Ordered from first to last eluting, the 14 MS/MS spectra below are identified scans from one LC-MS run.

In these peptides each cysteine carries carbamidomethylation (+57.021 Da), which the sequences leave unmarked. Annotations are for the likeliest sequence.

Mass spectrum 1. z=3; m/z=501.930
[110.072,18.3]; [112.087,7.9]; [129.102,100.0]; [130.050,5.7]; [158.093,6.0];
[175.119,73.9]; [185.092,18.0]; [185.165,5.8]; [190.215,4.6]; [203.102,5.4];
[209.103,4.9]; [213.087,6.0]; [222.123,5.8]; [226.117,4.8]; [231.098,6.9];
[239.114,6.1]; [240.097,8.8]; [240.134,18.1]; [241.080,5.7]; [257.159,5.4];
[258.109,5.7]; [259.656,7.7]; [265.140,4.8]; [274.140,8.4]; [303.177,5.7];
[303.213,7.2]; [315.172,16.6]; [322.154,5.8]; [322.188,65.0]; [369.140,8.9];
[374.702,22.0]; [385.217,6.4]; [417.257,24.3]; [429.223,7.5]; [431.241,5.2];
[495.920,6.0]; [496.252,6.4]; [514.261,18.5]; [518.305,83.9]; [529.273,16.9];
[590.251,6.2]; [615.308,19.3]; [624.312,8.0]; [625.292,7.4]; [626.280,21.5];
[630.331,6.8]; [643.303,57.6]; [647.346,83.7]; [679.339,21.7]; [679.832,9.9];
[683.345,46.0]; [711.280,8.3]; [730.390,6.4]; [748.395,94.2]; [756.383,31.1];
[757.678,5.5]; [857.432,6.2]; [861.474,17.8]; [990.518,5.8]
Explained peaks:
175.119  y1
303.213  y2
417.257  y3
518.305  y4
259.656  y4²⁺
647.346  y5
748.395  y6
374.702  y6²⁺
861.474  y7
431.241  y7²⁺
990.518  y8
624.312  y10²⁺
257.159  b2
385.217  b3
514.261  b4
643.303  b5
322.154  b5²⁺
756.383  b6
857.432  b7
429.223  b7²⁺
158.093  y1-NH3
315.172  y5-H2O²⁺
730.390  y6-H2O
615.308  y10-H2O²⁺
679.339  y11-H2O²⁺
679.832  y11-NH3²⁺
240.134  b2-NH3
625.292  b5-H2O
626.280  b5-NH3
495.920  parent-H2O³⁺
496.252  parent-NH3³⁺
203.102  internal-TE-CO
213.087  internal-TE-H2O
231.098  internal-TE
240.097  internal-QE-H2O
258.109  internal-QE
112.087  imm R-NH3
Top hit: KQQEELTETNKR (high, 99%)
Mods: none | Backbone bonds with an ion: 10 of 11 | Organism: Myxococcus xanthus

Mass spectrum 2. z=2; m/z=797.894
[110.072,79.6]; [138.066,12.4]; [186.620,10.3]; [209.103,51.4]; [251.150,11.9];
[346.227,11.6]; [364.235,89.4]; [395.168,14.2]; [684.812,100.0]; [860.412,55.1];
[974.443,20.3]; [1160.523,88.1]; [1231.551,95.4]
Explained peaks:
860.412  y7
974.443  y8
1160.523  y10
1231.551  y11
684.812  y12²⁺
364.235  b3
346.227  b3-H2O
209.103  internal-HA
251.150  internal-LH
395.168  internal-HAGE
110.072  imm H
Top hit: LLHAGENPEEQTTR (fairly high, 90%)
Mods: none | Backbone bonds with an ion: 5 of 13 | Organism: Myxococcus xanthus

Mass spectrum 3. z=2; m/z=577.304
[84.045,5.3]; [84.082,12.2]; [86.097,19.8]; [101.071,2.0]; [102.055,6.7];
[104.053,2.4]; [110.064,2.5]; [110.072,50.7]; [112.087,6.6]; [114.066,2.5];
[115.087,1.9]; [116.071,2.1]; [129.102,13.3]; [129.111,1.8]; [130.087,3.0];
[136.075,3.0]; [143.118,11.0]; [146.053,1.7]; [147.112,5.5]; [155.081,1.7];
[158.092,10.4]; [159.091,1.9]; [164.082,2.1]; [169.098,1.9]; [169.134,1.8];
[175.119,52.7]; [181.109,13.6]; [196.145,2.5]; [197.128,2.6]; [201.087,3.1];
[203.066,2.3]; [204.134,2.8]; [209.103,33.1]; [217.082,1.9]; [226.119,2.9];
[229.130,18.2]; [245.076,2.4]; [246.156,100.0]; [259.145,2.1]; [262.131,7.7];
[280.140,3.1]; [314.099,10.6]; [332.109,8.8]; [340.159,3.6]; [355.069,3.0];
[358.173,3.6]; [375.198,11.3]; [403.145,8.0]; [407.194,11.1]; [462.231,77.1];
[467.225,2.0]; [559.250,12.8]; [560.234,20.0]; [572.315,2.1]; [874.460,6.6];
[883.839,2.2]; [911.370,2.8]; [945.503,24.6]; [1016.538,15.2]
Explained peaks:
175.119  y1
375.198  y3
874.460  y8
945.503  y9
1016.538  y10
209.103  b2
280.140  b3
158.092  y1-NH3
358.173  y3-NH3
262.131  b3-H2O
181.109  a2
84.045  imm E-H2O
86.097  imm L/I
102.055  imm E
110.072  imm H
112.087  imm R-NH3
Top hit: HAAGLTIDAER (high, 99%)
Mods: none | Backbone bonds with an ion: 5 of 10 | Organism: Myxococcus xanthus

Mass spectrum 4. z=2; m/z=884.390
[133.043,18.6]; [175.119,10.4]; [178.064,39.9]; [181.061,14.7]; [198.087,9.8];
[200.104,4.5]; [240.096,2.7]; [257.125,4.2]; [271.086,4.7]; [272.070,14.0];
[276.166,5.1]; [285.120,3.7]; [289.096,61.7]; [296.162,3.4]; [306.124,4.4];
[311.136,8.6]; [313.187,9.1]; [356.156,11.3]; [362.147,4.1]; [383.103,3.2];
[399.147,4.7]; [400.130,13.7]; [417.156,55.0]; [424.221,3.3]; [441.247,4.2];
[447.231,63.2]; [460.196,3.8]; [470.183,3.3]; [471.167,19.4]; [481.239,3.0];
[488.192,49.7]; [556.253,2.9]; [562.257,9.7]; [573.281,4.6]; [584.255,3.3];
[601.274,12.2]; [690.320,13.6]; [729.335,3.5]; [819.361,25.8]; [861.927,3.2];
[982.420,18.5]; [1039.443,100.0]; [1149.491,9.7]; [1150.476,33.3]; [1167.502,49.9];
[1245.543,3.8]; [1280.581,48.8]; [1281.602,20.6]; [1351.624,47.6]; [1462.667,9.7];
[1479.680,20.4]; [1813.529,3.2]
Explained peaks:
175.119  y1
276.166  y2
447.231  y4
562.257  y5
690.320  y6
819.361  y7
982.420  y8
1039.443  y9
1167.502  y10
584.255  y10²⁺
1280.581  y11
1351.624  y12
1479.680  y13
289.096  b2
417.156  b3
488.192  b4
601.274  b5
729.335  b6
1149.491  y10-H2O
1150.476  y10-NH3
1462.667  y13-NH3
271.086  b2-H2O
272.070  b2-NH3
399.147  b3-H2O
400.130  b3-NH3
470.183  b4-H2O
471.167  b4-NH3
133.043  a1
460.196  a4
573.281  a5
200.104  internal-QA
257.125  internal-QQ
313.187  internal-QAL
441.247  internal-QQAL
Top hit: CQQALQGYEQDGNTR (high, 99%)
Mods: only the fixed ones | Backbone bonds with an ion: 12 of 14 | Organism: Myxococcus xanthus

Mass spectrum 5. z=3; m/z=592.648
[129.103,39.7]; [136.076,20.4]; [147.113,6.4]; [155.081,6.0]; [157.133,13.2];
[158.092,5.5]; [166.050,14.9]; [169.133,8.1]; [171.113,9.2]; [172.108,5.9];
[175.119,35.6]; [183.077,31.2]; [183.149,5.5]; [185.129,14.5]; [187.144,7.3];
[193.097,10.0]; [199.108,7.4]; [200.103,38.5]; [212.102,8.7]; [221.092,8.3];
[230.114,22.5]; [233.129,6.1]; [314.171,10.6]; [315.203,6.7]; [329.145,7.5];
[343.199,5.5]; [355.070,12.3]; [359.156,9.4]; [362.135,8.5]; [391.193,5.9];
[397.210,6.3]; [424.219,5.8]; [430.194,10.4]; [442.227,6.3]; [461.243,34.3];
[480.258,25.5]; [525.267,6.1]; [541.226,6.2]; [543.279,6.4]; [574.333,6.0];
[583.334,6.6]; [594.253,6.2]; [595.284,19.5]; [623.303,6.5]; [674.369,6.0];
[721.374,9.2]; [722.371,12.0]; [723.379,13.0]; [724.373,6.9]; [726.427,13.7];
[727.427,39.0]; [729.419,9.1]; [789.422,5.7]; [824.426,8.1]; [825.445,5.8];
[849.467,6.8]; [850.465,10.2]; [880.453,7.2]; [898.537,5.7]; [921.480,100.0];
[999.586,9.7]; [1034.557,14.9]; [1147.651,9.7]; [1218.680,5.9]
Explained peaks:
175.119  y1
480.258  y4
595.284  y5
723.379  y6
824.426  y7
921.480  y8
461.243  y8²⁺
1034.557  y9
1147.651  y10
574.333  y10²⁺
1218.680  y11
674.369  y12²⁺
200.103  b2
158.092  y1-NH3
183.077  b2-NH3
541.226  b5-NH3
172.108  a2
157.133  internal-AL-CO
171.113  internal-PT-CO
185.129  internal-AL
199.108  internal-PT
212.102  internal-QT-H2O
230.114  internal-QT
314.171  internal-EAL
329.145  internal-QEA
359.156  internal-TQE
430.194  internal-TQEA
442.227  internal-QEAL
Top hit: AQTQEALIPTKDAFSR (high, 99%)
Mods: none | Backbone bonds with an ion: 11 of 15 | Organism: Myxococcus xanthus

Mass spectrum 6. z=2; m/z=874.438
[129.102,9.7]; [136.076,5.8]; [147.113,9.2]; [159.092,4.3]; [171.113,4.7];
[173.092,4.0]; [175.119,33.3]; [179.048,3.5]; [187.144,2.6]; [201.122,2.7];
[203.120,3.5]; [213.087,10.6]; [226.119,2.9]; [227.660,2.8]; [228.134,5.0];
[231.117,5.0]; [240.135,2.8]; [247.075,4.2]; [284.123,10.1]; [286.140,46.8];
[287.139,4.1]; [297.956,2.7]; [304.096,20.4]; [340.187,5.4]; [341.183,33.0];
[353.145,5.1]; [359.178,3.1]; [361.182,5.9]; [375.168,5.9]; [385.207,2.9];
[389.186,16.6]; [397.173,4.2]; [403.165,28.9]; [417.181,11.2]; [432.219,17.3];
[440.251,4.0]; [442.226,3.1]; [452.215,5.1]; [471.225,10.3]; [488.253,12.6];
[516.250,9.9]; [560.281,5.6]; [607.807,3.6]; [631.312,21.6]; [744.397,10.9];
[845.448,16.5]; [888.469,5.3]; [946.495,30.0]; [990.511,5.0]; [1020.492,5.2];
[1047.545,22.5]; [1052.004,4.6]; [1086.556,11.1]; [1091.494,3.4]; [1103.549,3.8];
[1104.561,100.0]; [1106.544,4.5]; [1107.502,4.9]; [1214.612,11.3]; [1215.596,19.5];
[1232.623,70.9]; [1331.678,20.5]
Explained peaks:
175.119  y1
361.182  y3
432.219  y4
560.281  y5
631.312  y6
744.397  y7
845.448  y8
946.495  y9
1047.545  y10
1104.561  y11
1232.623  y12
1331.678  y13
171.113  b2
286.140  b3
417.181  b4
516.250  b5
1086.556  y11-H2O
1214.612  y12-H2O
1215.596  y12-NH3
607.807  y12-H2O²⁺
389.186  a4
488.253  a5
203.120  internal-MV-CO
228.134  internal-VQ
231.117  internal-MV
247.075  internal-DM
304.096  internal-GDM
403.165  internal-GDMV
Top hit: IGDMVQGTTTLAQAADR (high, 99%)
Mods: none | Backbone bonds with an ion: 14 of 16 | Organism: Myxococcus xanthus

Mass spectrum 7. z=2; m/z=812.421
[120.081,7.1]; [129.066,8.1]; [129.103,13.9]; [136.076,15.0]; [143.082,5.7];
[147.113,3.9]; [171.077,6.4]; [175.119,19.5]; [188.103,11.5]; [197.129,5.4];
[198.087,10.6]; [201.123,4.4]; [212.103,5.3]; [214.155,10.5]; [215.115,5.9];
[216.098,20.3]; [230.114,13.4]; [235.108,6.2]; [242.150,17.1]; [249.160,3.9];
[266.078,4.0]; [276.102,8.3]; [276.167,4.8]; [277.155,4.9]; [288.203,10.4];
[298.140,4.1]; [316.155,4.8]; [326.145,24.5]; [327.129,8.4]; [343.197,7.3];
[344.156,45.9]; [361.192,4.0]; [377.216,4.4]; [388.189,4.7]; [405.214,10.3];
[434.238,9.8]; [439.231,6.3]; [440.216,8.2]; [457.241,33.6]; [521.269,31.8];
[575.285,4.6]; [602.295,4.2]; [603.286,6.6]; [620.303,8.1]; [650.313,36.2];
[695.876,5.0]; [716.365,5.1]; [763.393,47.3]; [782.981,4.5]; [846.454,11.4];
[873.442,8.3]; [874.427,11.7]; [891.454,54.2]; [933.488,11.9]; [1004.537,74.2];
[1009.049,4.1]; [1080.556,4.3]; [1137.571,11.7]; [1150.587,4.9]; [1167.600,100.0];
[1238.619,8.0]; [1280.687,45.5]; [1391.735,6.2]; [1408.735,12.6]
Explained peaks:
175.119  y1
276.167  y2
377.216  y3
434.238  y4
521.269  y5
650.313  y6
763.393  y7
891.454  y8
1004.537  y9
1167.600  y10
1280.687  y11
1408.735  y12
216.098  b2
344.156  b3
457.241  b4
620.303  b5
873.442  y8-H2O
874.427  y8-NH3
695.876  y12-H2O²⁺
198.087  b2-H2O
326.145  b3-H2O
327.129  b3-NH3
439.231  b4-H2O
440.216  b4-NH3
602.295  b5-H2O
716.365  b6-NH3
188.103  a2
212.103  internal-TQ-H2O
214.155  internal-QL-CO
230.114  internal-TQ
242.150  internal-QL
249.160  internal-LY-CO
277.155  internal-LY
343.197  internal-TQL
405.214  internal-QLY
136.076  imm Y
Top hit: NTQLYLQLESGTTR (high, 99%)
Mods: none | Backbone bonds with an ion: 12 of 13 | Organism: Myxococcus xanthus
Probable co-eluting peptide: VDTATGFSPVGTVSMR (2+, m/z 812.90): y8 846.454, y9 933.488, y10 1080.556, y11 1137.571, y12 1238.619

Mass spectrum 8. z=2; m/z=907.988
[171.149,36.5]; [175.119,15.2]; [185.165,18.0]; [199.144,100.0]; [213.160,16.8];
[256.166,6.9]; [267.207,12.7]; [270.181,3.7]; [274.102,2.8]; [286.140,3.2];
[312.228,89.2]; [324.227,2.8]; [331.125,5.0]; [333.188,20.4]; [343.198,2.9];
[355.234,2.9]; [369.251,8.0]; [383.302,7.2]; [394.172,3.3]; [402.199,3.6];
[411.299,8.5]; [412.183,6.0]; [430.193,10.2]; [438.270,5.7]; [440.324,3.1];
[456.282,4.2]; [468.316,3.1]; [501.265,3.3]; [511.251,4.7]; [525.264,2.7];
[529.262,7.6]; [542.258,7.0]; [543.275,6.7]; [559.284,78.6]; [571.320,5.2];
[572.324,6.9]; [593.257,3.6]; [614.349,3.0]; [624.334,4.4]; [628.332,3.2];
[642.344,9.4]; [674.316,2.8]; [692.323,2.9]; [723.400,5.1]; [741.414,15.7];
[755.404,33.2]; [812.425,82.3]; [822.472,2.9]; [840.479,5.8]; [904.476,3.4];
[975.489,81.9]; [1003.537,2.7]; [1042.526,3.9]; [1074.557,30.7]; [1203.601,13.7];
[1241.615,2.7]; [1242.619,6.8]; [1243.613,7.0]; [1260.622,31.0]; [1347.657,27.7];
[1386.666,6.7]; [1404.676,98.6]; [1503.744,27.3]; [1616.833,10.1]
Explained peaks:
175.119  y1
333.188  y3
559.284  y5
755.404  y7
812.425  y8
975.489  y9
1074.557  y10
1203.601  y11
1260.622  y12
1347.657  y13
1404.676  y14
1503.744  y15
1616.833  y16
199.144  b2
312.228  b3
411.299  b4
468.316  b5
741.414  b8
840.479  b9
1003.537  b10
542.258  y5-NH3
1242.619  y12-H2O
1386.666  y14-H2O
723.400  b8-H2O
822.472  b9-H2O
171.149  a2
383.302  a4
440.324  a5
185.165  internal-VL-CO
213.160  internal-VL
270.181  internal-LVG
274.102  internal-SGE
286.140  internal-GEV
331.125  internal-GSGE
369.251  internal-VLVG
1243.613  y12-H2O isotope
Top hit: VVLVGSGEVYGPVPEGTR (high, 99%)
Mods: none | Backbone bonds with an ion: 13 of 17 | Organism: Myxococcus xanthus

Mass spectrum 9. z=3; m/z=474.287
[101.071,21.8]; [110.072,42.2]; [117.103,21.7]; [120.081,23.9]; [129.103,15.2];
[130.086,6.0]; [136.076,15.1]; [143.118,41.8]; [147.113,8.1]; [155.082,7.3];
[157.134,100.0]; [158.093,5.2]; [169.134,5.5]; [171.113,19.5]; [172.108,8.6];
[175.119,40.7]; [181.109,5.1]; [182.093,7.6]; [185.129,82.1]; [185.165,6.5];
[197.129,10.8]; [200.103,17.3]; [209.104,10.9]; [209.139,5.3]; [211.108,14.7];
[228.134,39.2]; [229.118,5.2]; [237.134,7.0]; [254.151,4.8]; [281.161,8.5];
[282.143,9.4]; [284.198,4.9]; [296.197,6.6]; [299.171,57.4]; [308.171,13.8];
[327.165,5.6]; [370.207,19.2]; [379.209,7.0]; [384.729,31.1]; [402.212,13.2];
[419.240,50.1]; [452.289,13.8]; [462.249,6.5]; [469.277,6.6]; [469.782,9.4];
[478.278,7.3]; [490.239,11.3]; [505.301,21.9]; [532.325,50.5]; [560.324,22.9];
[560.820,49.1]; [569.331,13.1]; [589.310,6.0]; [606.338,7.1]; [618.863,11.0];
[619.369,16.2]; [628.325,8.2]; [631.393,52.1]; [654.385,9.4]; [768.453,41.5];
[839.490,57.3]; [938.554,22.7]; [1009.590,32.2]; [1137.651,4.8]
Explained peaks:
175.119  y1
419.240  y3
532.325  y4
631.393  y5
768.453  y6
384.729  y6²⁺
839.490  y7
938.554  y8
469.782  y8²⁺
1009.590  y9
505.301  y9²⁺
1137.651  y10
569.331  y10²⁺
618.863  y11²⁺
654.385  y12²⁺
185.129  b2
284.198  b3
158.093  y1-NH3
402.212  y3-NH3
560.820  y10-NH3²⁺
157.134  a2
143.118  internal-AV-CO
171.113  internal-AV
172.108  internal-QA-CO
181.109  internal-AH-CO
200.103  internal-QA
209.104  internal-AH
209.139  internal-HV-CO
228.134  internal-VQ
237.134  internal-HV
299.171  internal-AVQ
308.171  internal-VAH
370.207  internal-AVQA
379.209  internal-AVAH
101.071  imm Q
110.072  imm H
120.081  imm F
619.369  y11²⁺ isotope
Top hit: LAVQAVAHVLPFR (high, 99%)
Mods: none | Backbone bonds with an ion: 11 of 12 | Organism: Myxococcus xanthus

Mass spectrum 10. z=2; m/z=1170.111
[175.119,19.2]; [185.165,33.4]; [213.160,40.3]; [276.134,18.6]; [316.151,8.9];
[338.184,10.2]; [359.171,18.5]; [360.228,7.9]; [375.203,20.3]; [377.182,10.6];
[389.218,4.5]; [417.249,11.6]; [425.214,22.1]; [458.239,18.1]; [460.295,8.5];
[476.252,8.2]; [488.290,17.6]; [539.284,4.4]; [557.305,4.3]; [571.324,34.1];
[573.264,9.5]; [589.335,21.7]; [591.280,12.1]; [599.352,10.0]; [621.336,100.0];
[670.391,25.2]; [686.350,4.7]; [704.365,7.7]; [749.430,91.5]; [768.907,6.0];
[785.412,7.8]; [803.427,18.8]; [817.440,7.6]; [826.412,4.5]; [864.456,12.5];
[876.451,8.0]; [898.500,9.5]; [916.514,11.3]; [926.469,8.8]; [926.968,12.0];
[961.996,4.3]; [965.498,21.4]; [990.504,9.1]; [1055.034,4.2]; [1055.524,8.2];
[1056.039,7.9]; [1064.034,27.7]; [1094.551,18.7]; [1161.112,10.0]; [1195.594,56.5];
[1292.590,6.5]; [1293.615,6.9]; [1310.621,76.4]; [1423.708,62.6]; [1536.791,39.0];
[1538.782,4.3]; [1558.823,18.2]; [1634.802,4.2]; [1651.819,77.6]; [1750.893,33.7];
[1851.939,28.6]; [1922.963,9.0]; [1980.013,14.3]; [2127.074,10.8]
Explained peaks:
175.119  y1
338.184  y2
425.214  y3
621.336  y5
749.430  y6
864.456  y7
965.498  y8
1094.551  y9
1195.594  y10
1310.621  y11
1423.708  y12
1536.791  y13
1651.819  y14
826.412  y14²⁺
1750.893  y15
1851.939  y16
926.469  y16²⁺
1922.963  y17
961.996  y17²⁺
990.504  y18²⁺
2127.074  y19
1064.034  y19²⁺
213.160  b2
360.228  b3
417.249  b4
488.290  b5
589.335  b6
803.427  b8
916.514  b9
1634.802  y14-NH3
1055.034  y19-H2O²⁺
1055.524  y19-NH3²⁺
571.324  b6-H2O
670.391  b7-H2O
785.412  b8-H2O
898.500  b9-H2O
185.165  a2
460.295  a5
1161.112  parent-H2O²⁺
276.134  internal-FGA
316.151  internal-TVD
377.182  internal-FGAT
389.218  internal-IFGA
926.968  y16²⁺ isotope
Top hit: VIFGATVDLLDTETDKPVSYR (high, 99%)
Mods: none | Backbone bonds with an ion: 18 of 20 | Organism: Myxococcus xanthus

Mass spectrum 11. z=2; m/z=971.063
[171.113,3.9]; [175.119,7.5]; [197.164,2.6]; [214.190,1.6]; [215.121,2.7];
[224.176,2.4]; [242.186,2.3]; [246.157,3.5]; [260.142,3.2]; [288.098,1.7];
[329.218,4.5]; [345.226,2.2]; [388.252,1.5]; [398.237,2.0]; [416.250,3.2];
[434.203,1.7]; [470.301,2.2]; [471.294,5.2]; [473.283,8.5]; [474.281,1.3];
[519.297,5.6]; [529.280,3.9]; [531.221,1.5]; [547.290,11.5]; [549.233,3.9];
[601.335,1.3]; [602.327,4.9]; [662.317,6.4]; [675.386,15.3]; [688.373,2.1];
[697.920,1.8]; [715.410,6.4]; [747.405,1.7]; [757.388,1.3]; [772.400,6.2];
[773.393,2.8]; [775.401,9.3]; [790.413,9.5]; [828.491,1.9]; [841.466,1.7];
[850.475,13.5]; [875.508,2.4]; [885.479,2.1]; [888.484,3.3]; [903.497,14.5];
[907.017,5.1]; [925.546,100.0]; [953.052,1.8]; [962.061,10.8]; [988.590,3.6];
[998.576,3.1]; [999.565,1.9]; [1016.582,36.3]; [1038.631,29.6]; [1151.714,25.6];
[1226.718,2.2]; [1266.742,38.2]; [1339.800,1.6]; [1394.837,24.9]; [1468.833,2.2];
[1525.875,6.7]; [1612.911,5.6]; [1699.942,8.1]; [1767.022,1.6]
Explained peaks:
175.119  y1
246.157  y2
345.226  y3
473.283  y4
602.327  y5
715.410  y6
828.491  y7
925.546  y8
1038.631  y9
1151.714  y10
1266.742  y11
1394.837  y12
697.920  y12²⁺
1525.875  y13
1612.911  y14
1699.942  y15
850.475  y15²⁺
907.017  y16²⁺
242.186  b2
329.218  b3
416.250  b4
547.290  b5
675.386  b6
790.413  b7
903.497  b8
1016.582  b9
1226.718  b11
1339.800  b12
1468.833  b13
1767.022  b16
841.466  y15-H2O²⁺
224.176  b2-H2O
398.237  b4-H2O
529.280  b5-H2O
772.400  b7-H2O
773.393  b7-NH3
885.479  b8-H2O
998.576  b9-H2O
214.190  a2
388.252  a4
519.297  a5
875.508  a8
988.590  a9
962.061  parent-H2O²⁺
171.113  internal-VA
260.142  internal-MK
470.301  internal-KDLL
Top hit: KISSMKDLLPILEQVAR (high, 99%)
Mods: none | Backbone bonds with an ion: 16 of 16 | Organism: Myxococcus xanthus

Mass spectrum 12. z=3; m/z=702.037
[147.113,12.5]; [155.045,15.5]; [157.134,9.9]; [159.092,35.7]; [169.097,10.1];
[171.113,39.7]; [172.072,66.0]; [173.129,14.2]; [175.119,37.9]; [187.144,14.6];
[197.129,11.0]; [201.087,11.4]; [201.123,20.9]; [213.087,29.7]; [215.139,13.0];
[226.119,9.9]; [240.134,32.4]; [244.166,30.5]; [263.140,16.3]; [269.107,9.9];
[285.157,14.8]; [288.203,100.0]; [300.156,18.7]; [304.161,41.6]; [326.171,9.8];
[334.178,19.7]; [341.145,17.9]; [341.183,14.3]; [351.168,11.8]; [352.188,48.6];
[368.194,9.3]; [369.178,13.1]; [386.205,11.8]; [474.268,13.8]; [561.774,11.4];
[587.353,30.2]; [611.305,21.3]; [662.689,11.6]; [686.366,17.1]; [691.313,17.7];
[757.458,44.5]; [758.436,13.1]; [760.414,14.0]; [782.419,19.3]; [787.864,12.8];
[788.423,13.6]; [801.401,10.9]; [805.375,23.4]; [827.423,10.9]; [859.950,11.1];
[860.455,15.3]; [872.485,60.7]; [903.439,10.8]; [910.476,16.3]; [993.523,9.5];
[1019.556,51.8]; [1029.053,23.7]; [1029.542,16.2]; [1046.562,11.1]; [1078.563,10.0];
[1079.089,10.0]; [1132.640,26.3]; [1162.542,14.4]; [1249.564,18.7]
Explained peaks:
175.119  y1
288.203  y2
474.268  y4
587.353  y5
757.458  y7
872.485  y8
1019.556  y9
1132.640  y10
859.950  y15²⁺
910.476  y16²⁺
172.072  b2
285.157  b3
386.205  b4
155.045  b2-NH3
368.194  b4-H2O
369.178  b4-NH3
300.156  internal-LAD
860.455  y15²⁺ isotope
Top hit: GNLTAEEEKLFDGLLADLR (high, 99%)
Mods: none | Backbone bonds with an ion: 11 of 18 | Organism: Myxococcus xanthus

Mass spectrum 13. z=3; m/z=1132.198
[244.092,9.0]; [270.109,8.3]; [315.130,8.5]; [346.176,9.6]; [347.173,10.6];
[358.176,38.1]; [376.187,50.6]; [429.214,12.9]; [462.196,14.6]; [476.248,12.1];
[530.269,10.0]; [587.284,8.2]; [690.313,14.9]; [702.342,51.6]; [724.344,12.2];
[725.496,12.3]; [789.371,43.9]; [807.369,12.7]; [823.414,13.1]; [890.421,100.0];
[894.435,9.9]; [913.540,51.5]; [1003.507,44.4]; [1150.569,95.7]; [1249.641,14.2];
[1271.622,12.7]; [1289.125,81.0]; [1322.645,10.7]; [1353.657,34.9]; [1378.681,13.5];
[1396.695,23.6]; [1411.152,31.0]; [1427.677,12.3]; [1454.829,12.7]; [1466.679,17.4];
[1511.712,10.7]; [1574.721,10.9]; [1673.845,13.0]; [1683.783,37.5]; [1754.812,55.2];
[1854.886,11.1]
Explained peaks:
476.248  y4
702.342  y6
789.371  y7
890.421  y8
1003.507  y9
1150.569  y10
1249.641  y11
1396.695  y12
1511.712  y13
1683.783  y15
1754.812  y16
1289.125  y24²⁺
376.187  b3
690.313  b6
587.284  y5-H2O
1378.681  y12-H2O
1574.721  y30-H2O²⁺
358.176  b3-H2O
429.214  b4-H2O
244.092  internal-QD
270.109  internal-PGD
315.130  internal-AQD
347.173  internal-FAQ
462.196  internal-FAQD
Top hit: EVFAQDGAPGDFLGHVAGDDFVFITSPESVDR (fairly high, 90%)
Mods: none | Backbone bonds with an ion: 14 of 31 | Organism: Myxococcus xanthus

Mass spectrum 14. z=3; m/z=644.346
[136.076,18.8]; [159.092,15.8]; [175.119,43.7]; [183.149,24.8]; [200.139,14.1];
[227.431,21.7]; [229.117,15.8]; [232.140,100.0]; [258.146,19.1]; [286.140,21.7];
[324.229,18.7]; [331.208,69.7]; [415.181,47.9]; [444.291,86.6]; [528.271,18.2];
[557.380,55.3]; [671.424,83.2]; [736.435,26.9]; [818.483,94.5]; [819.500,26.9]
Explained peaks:
175.119  y1
232.140  y2
331.208  y3
444.291  y4
557.380  y5
671.424  y6
818.483  y7
286.140  b3
415.181  b4
528.271  b5
258.146  a3
229.117  internal-VE
Top hit: ADVELGATDQLFNLLVGR (high, 99%)
Mods: none | Backbone bonds with an ion: 10 of 17 | Organism: Myxococcus xanthus

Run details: The material is from Myxococcus xanthus DK 1622. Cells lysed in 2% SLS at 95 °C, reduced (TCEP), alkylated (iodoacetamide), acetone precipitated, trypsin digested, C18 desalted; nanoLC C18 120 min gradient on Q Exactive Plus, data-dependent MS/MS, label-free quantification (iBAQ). Recorded for this sample: strain: DK1622 derivative. Cleavage enzyme: trypsin.